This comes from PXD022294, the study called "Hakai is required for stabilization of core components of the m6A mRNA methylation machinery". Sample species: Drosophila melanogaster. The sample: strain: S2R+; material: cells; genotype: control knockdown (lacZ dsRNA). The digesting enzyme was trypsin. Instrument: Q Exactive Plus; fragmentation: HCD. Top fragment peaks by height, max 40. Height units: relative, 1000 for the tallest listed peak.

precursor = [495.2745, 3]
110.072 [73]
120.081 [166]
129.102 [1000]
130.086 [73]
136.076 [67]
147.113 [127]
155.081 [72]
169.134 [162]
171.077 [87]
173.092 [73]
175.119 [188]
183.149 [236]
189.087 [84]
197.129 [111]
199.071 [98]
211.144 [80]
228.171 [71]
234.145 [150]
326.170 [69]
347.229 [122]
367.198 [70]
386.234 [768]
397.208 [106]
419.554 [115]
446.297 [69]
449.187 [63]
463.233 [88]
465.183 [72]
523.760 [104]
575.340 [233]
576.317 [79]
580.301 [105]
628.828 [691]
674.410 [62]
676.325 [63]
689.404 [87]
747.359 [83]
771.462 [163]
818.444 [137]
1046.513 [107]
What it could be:
#1 KVPLADIADKEER (prob. 0.99)
Modified residues: none
Molecular formula: C64H110N18O22
Monoisotopic mass: 1482.8042 Da
Error: -1.7 ppm
Intensity explained: 27%
Bonds covered: 6 of 12
Neutral mass: 1482.802 Da
Residues whose order the peaks leave open: K1-V2, A5-I7, D9-E12
Annotation: 175.119 [y1], 676.325 [y5], 747.359 [y6], 1046.513 [y9], 523.760 [y9++], 580.301 [y10++], 628.828 [y11++], 419.554 [y11+++], 228.171 [b2], 211.144 [b2-NH3], 397.208 [internal-PLAD]
Apparently also in the isolation window: ESPVEVISK, 2+, precursor 494.27. Ions: 147.113 [y1], 234.145 [y2], 347.229 [y3], 446.297 [y4], 575.340 [y5], 674.410 [y6], 771.462 [y7]